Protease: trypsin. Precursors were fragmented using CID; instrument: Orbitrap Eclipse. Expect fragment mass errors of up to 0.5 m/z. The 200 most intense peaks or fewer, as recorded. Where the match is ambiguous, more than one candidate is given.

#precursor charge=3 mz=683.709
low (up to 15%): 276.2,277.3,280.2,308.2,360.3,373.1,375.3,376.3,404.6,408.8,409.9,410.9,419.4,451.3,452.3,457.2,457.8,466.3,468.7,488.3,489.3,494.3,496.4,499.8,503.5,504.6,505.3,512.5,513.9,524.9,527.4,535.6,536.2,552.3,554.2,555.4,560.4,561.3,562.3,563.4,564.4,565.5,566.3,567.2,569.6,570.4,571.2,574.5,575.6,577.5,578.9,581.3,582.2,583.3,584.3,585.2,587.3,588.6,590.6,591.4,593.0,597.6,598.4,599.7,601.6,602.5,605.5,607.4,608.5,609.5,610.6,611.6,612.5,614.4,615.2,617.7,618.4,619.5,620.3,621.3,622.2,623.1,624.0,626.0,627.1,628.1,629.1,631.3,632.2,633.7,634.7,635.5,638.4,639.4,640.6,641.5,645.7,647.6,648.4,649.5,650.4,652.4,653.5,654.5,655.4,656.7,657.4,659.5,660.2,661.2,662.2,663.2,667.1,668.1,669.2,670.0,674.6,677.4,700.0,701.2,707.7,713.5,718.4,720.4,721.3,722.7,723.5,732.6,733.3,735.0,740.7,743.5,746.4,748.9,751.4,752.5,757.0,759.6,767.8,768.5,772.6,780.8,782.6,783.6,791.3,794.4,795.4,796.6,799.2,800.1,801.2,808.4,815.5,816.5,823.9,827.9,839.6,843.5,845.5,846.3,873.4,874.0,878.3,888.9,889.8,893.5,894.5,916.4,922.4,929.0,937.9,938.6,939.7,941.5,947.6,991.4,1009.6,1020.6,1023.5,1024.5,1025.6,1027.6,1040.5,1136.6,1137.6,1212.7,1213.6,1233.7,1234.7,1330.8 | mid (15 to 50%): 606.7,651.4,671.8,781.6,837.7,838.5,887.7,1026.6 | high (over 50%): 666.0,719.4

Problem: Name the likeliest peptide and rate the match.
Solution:
1. (+304.21)-EGDLPPLWWYIVTR, probability 99%

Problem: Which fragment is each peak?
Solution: 276.2 = y2, 375.3 = y3, 376.3 = y3 M+1, 408.8 = b5^2, 488.3 = y4, 489.3 = y4 M+1, 512.5 = y7^2, 513.9 = b7^2, 606.7 = b8^2, 651.4 = y5, 652.4 = y5 M+1, 666.0 = y10^2, 700.0 = b9^2, 719.4 = b4, 720.4 = b4 M+1, 722.7 = y11^2, 781.6 = b10^2, 808.4 = y13^2, 837.7 = b11^2 or y6, 887.7 = b12^2, 937.9 = b13^2, 1023.5 = y7, 1024.5 = y7 M+1, 1026.6 = b7, 1027.6 = b7 M+1, 1212.7 = b8, 1213.6 = b8 M+1, 1233.7 = y9, 1234.7 = y9 M+1

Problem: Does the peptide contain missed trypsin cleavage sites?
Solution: No, none.